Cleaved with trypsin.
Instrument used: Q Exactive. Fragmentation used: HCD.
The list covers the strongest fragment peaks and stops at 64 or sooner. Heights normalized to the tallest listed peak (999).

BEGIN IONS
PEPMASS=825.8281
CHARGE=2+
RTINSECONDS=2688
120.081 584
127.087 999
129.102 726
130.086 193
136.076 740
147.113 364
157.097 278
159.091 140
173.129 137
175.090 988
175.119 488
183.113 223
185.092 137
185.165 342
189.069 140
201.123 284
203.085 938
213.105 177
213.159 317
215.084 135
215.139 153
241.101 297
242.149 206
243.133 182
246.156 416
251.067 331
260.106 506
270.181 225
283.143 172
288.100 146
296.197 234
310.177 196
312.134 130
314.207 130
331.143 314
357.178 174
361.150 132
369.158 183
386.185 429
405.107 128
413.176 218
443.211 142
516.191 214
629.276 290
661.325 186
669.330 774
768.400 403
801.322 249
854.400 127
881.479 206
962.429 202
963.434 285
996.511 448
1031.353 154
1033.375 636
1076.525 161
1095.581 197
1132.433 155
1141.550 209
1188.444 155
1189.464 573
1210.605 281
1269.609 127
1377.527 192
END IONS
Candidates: {"AMAGMGVCEGDLCCYK": 0.99}
Precursor error: +2.2 ppm
Precursor neutral mass: 1649.642 Da
Order taken from the database: A1-M2, C8-E9, G10-D11
Labelled peaks:
y1-H2O: 129.102
y1-NH3: 130.086
imm(Y): 136.076
y1: 147.113
a2: 175.090
b2: 203.085
internal MAG: 260.106
y2: 310.177
b4: 331.143
internal CEGD: 405.107
y4: 516.191
y5: 629.276
y7: 801.322
y9: 1033.375
y10: 1132.433
y11: 1189.464
y13: 1377.527